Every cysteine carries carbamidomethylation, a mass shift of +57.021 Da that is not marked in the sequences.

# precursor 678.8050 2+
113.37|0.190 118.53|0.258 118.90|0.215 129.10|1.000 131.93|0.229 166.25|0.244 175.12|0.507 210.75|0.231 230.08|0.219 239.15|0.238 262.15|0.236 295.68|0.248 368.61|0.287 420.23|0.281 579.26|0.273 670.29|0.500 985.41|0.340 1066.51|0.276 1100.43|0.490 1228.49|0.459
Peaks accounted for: 175.12 (y1) | 262.15 (y2) | 985.41 (y8) | 1100.43 (y9) | 1228.49 (y10) | 239.15 (b2-18) | 670.29 (precursor-17(2+))
ID: KQDNSETYESR
Conf.: very strong
Next best: nothing close
Chemical formula: C54H85N17O24
Monoisotopic mass: 1355.5953 Da
Precursor error: +0.1 ppm
Backbone bonds with an ion: 5 of 10
Observed mass: 1355.595 Da
Stretches of unproven order: N4-E9

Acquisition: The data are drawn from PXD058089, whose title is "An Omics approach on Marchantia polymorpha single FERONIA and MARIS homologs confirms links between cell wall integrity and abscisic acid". Sample organism: Marchantia polymorpha. The sample: run type: fraction series; material: thallus with rhizoids; pooled conditions: Tak-1, Tak-2, Mpfer-1, Mpmri-1; extract: strong cation exchange fractionation; fraction: SCX fraction 7. For digestion, trypsin was used. Note that the data were acquired on Q Exactive Plus with HCD fragmentation.